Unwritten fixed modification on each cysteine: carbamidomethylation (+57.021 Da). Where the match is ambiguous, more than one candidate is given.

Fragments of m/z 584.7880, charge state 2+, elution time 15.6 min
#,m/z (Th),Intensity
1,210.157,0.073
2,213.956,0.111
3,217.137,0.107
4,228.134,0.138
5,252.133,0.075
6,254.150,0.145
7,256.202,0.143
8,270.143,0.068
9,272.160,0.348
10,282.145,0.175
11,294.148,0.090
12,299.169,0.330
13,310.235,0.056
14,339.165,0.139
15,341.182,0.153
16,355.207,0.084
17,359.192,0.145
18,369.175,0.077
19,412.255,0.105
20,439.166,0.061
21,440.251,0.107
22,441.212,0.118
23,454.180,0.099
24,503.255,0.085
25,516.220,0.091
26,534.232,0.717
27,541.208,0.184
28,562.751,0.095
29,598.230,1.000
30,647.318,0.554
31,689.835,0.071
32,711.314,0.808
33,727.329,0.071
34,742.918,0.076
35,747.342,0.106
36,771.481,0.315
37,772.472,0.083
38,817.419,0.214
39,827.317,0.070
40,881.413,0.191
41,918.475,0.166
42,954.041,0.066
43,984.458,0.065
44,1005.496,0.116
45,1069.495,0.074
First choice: VSTK[+42.0106]IGSCM[+15.9949]K - almost certain, 99%
Modifications: acetylation on K4 and oxidation on M9
Formula: C47H85N13O17S2
Monoisotopic mass: 1167.5628 Da
Matched intensity: 57%
Backbone bonds with an ion: 7 of 9
Protein match: Multifunctional protein CAD (CAD, P27708)
Protein positions: 751-760
Species: Homo sapiens
Precursor neutral mass: 1167.561 Da
Order taken from the database: S2-T3, M9-K10
Peak identities: 294.148 is y2 | 454.180 is y3 | 541.208 is y4 | 598.230 is y5 | 711.314 is y6 | 881.413 is y7 | 441.212 is y7²⁺ | 1069.495 is y9 | 534.232 is y5-CH4SO | 647.318 is y6-CH4SO | 817.419 is y7-CH4SO | 1005.496 is y9-CH4SO | 270.143 is b3-H2O | 440.251 is b4-H2O | 341.182 is int STK[+42.0106]-H2O | 359.192 is int STK[+42.0106]

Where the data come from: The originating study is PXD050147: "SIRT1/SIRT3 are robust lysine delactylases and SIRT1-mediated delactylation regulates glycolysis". The sample derives from Homo sapiens. The study asks whether the sirtuins SIRT1 and SIRT3 remove lysine lactylation (Kla) and which proteins they target. Proteins from wild-type, SIRT1 knockout and SIRT3 knockout HepG2 cells were digested, and lactylated or acetylated peptides were enriched with pan-specific antibodies and quantified. Recorded for this sample: strain: HepG2; material: cells; health: hepatoblastoma; genotype: wild type; extract: lysine acetylation peptide enrichment (pan anti-Kac). enzyme=trypsin. The spectra come from Q Exactive HF, and fragmentation was by HCD.